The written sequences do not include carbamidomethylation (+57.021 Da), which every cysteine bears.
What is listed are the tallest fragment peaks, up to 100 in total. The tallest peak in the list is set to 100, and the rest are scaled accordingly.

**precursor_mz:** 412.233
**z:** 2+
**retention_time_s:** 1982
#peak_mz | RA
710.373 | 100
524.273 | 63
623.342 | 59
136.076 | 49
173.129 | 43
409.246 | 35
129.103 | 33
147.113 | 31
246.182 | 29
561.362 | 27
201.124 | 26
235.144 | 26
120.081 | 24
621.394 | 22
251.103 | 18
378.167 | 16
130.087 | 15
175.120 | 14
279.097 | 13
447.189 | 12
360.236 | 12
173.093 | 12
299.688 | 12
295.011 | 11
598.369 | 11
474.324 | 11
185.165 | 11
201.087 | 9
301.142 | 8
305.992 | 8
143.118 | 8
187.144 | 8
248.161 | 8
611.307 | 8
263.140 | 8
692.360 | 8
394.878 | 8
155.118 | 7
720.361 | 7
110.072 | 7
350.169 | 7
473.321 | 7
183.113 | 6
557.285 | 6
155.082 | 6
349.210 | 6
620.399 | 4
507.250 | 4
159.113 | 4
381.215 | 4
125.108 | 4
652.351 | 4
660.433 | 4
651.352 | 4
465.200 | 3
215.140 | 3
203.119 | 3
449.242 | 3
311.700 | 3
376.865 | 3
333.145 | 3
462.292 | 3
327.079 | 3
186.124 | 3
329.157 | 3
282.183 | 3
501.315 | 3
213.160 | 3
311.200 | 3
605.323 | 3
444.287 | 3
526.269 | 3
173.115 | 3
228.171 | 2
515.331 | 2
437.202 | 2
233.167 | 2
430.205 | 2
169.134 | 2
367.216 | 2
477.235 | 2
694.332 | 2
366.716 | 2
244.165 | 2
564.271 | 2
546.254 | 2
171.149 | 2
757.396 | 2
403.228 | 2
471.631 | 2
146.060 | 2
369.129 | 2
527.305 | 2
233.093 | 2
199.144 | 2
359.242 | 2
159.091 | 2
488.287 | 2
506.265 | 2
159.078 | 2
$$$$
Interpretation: LSVN(deam)YVK (high, 99%)
PTMs: deamidation on N4 | Formula: C38H62N8O12 | Monoisotopic mass: 822.4487 Da | Explained intensity: 59% | Bond coverage: 6 of 6 | From protein: Sulfotransferase 1C4 (SULT1C4, O75897) | Protein positions: 17-23 | Species: Homo sapiens | Measured neutral mass: 822.451 Da
Explained peaks: 147.11 [y1], 246.18 [y2], 409.25 [y3], 524.27 [y4], 623.34 [y5], 710.37 [y6], 201.12 [b2], 129.10 [y1-H2O], 130.09 [y1-NH3], 228.17 [y2-H2O], 506.27 [y4-H2O], 507.25 [y4-NH3], 692.36 [y6-H2O], 183.11 [b2-H2O], 282.18 [b3-H2O], 173.13 [a2], 403.23 [prec-H2O^2], 235.14 [internal YV-CO], 251.10 [internal N(deam)Y-CO], 263.14 [internal YV], 279.10 [internal N(deam)Y], 378.17 [internal VN(deam)Y], 465.20 [internal SVN(deam)Y], 477.24 [internal VN(deam)YV], 136.08 [imm. Y]

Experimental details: The sample comes from Homo sapiens. Enzymatic digestion was performed using trypsin. Note that fragmentation was by HCD.